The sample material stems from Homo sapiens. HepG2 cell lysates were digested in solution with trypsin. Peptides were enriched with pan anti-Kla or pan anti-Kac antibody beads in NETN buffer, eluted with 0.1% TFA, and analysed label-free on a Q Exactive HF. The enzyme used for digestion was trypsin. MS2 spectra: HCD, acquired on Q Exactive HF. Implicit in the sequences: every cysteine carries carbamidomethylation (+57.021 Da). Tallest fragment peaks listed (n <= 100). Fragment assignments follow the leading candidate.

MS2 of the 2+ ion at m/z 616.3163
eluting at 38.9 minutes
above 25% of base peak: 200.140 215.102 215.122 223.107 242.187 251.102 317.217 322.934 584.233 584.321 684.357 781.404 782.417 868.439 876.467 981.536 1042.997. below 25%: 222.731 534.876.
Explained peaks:
684.357: y5
781.404: y6
868.439: y7
251.102: b2
223.107: a2
Top candidate: YSLSPSK(lac)SYK - 35%; alternatively YSLSPSKSYK(lac) - 5%